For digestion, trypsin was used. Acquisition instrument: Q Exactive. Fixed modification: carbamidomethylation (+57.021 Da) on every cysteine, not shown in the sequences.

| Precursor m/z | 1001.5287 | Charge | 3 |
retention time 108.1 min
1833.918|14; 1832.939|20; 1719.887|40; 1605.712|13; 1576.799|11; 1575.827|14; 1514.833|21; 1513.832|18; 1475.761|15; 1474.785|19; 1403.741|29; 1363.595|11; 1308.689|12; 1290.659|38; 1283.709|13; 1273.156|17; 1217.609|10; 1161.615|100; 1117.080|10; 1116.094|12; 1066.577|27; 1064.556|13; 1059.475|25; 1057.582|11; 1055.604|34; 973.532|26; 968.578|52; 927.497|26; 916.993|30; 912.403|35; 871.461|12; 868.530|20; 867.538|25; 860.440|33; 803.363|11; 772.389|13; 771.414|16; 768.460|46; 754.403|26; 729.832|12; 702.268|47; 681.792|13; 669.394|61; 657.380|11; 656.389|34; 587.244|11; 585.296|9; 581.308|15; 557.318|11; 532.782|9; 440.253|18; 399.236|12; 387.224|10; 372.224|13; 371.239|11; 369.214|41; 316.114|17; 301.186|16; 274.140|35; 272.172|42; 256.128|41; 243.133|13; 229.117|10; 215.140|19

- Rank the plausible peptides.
  TATLAGQEVWLLGSTAIEPHGVDVWVPR - firm, 99%

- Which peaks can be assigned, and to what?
  215.140 is internal TL; 229.117 is internal EV; 243.133 is internal IE; 256.128 is b3-H2O; 272.172 is y2; 274.140 is b3; 369.214 is b4-H2O; 371.239 is y3; 387.224 is b4; 399.236 is internal VWL; 440.253 is b5-H2O; 532.782 is y9++; 557.318 is y4; 581.308 is y10++; 656.389 is y5; 754.403 is y6-NH3; 771.414 is y6; 772.389 is b8; 860.440 is y16++; 871.461 is b9; 916.993 is y17++; 927.497 is y8; 973.532 is y18++; 1057.582 is y19-H2O++; 1064.556 is y9; 1066.577 is y19++; 1116.094 is y20++; 1161.615 is y10; 1273.156 is y23++; 1283.709 is b12; 1290.659 is y11; 1308.689 is y24++; 1403.741 is y12; 1474.785 is y13; 1575.827 is y14; 1719.887 is y16; 1832.939 is y17